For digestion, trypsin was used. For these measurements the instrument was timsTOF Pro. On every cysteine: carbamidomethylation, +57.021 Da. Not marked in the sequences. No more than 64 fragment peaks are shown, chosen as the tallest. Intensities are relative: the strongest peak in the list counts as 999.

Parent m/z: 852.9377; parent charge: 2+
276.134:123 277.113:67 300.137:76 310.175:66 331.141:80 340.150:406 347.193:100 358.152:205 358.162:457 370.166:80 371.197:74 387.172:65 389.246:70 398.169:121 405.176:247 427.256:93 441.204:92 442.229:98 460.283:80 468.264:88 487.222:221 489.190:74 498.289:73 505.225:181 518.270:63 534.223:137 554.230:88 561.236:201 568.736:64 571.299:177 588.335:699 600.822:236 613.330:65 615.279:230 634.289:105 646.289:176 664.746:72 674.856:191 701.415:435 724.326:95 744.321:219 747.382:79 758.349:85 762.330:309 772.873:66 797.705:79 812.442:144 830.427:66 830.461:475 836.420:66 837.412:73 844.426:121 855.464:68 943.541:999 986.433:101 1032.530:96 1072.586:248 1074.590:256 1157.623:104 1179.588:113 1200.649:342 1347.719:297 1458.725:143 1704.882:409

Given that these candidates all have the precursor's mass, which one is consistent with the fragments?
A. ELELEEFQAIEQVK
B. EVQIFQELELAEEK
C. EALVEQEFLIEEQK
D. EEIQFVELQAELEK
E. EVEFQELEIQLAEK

The peptide is EVEFQELEIQLAEK (E).

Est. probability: 99%
Marked peaks:
y3 347.193
y4 460.283
y5 588.335
y6 701.415
y7 830.461
y8 943.541
y9 1072.586
y10 1200.649
y10²⁺ 600.822
y11 1347.719
b3 358.162
b4 505.225
b6 762.330
y5-NH3 571.299
y7-H2O 812.442
y12-H2O 1458.725
b3-H2O 340.150
b4-H2O 487.222
b5-H2O 615.279
b6-H2O 744.321
b8-H2O 986.433
precursor-NH3²⁺ 844.426
internal-FQ 276.134
internal-EFQ 405.176
internal-QLAE 442.229